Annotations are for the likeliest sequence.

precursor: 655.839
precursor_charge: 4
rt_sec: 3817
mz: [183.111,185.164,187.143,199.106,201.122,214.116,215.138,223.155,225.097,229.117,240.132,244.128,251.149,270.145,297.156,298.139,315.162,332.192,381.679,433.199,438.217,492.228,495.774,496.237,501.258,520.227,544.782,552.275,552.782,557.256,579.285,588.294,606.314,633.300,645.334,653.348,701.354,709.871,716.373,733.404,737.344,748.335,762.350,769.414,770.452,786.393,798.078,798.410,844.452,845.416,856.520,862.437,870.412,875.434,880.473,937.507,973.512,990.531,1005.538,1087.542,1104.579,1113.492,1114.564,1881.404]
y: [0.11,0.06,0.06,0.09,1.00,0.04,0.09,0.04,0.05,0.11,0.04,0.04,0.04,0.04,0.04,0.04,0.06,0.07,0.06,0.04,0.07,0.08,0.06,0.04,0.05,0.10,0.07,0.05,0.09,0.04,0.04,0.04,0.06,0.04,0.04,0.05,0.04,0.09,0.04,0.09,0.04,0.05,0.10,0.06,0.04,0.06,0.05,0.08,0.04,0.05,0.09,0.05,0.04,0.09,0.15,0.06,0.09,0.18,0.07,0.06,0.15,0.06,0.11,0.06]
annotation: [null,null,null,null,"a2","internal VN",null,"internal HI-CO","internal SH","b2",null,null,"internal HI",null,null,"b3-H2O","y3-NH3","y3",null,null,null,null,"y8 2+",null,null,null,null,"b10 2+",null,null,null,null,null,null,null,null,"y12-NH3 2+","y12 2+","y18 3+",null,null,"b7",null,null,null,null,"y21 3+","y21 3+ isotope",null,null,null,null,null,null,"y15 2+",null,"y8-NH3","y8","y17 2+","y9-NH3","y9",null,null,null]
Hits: {"DLSASHHIELVNSLNPYRIEGQK": "90%"}
Formula: C114H182N34O37
Monoisotopic mass: 2619.3405 Da
Share of listed intensity explained: 51%
From protein: Threonine synthase (thrC, A0A0K2GIS5)
Position in protein: 145-167
Precursor neutral mass: 2619.327 Da

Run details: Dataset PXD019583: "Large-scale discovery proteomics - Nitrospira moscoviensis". Organism of origin: Nitrospira moscoviensis. The proteins underwent trypsin digestion. Data were collected on Q Exactive.